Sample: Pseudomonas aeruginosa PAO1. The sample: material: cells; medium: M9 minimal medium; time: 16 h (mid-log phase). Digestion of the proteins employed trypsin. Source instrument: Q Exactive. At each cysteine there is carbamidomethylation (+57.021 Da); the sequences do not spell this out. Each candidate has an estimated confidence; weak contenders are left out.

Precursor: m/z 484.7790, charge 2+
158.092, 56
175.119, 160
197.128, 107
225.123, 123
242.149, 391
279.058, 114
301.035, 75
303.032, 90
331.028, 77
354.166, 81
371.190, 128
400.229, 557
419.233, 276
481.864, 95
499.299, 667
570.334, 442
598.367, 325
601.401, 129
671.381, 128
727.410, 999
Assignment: LQEVVGPAR (0.99)
Chemical formula: C42H73N13O13 | Monoisotopic mass: 967.5451 Da | Intensity explained: 75% | Bond coverage: 5 of 8 | Protein: Peptidase M48 domain-containing protein (PA5047, Q9HUD2) | Location: 246-254 | Measured neutral mass: 967.543 Da | Residues the ladder does not order: L1-Q2, G6-A8
Matched peaks:
| m/z | ion |
|---|---|
| 158.09 | y1-NH3 |
| 175.12 | y1 |
| 225.12 | b2-NH3 |
| 242.15 | b2 |
| 354.17 | b3-NH3 |
| 371.19 | b3 |
| 400.23 | y4 |
| 419.23 | y8-H2O²⁺ |
| 499.30 | y5 |
| 598.37 | y6 |
| 727.41 | y7 |